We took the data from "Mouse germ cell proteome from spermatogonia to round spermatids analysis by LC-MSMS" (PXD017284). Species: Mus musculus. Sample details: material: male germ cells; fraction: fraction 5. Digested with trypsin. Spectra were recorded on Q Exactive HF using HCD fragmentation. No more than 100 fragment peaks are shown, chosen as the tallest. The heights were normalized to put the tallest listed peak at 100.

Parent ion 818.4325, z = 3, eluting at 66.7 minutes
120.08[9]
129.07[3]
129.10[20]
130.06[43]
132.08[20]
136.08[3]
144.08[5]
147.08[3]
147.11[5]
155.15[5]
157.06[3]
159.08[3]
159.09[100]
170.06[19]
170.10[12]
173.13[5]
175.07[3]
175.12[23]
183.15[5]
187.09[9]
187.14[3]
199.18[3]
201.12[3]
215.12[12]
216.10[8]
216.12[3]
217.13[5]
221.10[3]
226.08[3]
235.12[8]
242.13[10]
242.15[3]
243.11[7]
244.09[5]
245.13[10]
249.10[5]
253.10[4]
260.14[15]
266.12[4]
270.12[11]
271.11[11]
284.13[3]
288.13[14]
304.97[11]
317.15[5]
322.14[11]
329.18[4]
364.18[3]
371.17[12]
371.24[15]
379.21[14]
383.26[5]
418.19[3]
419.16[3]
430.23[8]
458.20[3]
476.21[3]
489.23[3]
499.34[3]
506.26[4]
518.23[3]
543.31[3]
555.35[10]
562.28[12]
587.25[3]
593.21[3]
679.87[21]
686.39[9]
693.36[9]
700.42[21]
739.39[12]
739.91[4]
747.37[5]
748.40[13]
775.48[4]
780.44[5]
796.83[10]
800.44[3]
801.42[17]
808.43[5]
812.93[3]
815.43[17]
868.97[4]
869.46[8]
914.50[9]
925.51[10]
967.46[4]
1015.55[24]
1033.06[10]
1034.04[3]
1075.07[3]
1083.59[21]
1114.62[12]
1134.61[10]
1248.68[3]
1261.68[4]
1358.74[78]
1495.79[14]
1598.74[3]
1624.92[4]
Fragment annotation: 175.12 (y1), 371.24 (y3), 499.34 (y4), 815.43 (y7), 914.50 (y8), 1015.55 (y9), 1114.62 (y10), 1261.68 (y11), 1358.74 (y12), 679.87 (y12++), 1495.79 (y13), 748.40 (y13++), 868.97 (y15++), 925.51 (y16++), 1033.06 (y18++), 1083.59 (y19++), 288.13 (b2), 476.21 (b4), 739.39 (y13-H2O++), 1075.07 (y19-NH3++), 270.12 (b2-H2O), 371.17 (b3-H2O), 458.20 (b4-H2O), 587.25 (b5-NH3), 260.14 (a2), 173.13 (int(VT-CO)), 201.12 (int(VT)), 216.10 (int(SQ)), 217.13 (int(PF-CO)), 235.12 (int(HP)), 245.13 (int(PF)), 266.12 (int(QH)), 317.15 (int(TSQ)), 329.18 (int(SQL)), 379.21 (int(LQH)), 418.19 (int(TTSQ)), 430.23 (int(TSQL)), 120.08 (imm. F), 159.09 (imm. W)
Putative peptide: WTTSQLLQHPFVTVDSNKPVR (99%)
Intensity explained: 55%
Bond coverage: 15 of 20
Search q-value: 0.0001
Observed mass: 2452.276 Da